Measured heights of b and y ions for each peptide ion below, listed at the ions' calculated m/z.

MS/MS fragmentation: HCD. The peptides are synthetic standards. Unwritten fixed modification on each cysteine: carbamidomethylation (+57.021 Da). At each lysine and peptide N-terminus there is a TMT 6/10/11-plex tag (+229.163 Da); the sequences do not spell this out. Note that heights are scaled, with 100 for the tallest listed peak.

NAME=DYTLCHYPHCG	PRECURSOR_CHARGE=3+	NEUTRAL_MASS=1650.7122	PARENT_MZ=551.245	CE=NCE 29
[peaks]
236.0699	100 [y2]
345.1971	24 [b1]
373.1289	37 [y3]
385.6556	24 [y6^2]
465.6709	16 [y7^2]
470.1816	73 [y4]
508.2605	16 [b2]
510.2445	61 [b6^2]
591.7762	55 [b7^2]
609.3082	50 [b3]
633.2449	26 [y5]
640.3026	9 [b8^2]
708.8320	74 [b9^2]
722.3922	49 [b4]
770.3039	20 [y6]
882.4229	47 [b5]
930.3345	9 [y7]
1019.4818	10 [b6]
1182.5452	14 [b7]
//

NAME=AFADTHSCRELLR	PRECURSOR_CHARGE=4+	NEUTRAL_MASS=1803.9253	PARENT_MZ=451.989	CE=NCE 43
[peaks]
175.1190	75 [y1]
288.2030	15 [y2]
301.2073	100 [b1]
343.7190	3 [y5^2]
357.5223	12 [y8^3]
401.2871	17 [y3]
423.7343	8 [y6^2]
448.2757	57 [b2]
467.2504	48 [y7^2]
519.3129	18 [b3]
530.3297	11 [y4]
535.7798	8 [y8^2]
586.3036	5 [y9^2]
634.3398	34 [b4]
735.3875	2 [b5]
759.3721	3 [b11^2]
//

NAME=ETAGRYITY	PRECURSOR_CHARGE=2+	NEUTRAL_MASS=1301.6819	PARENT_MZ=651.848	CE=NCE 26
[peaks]
182.0812	25 [y1]
283.1288	68 [y2]
359.2128	54 [b1]
372.7137	57 [b5^2]
454.2454	21 [b6^2]
460.2605	18 [b2]
510.7874	46 [b7^2]
531.2976	29 [b3]
561.3113	100 [b8^2]
772.3988	14 [y6]
843.4359	25 [y7]
944.4836	75 [y8]
1020.5676	11 [b7]
//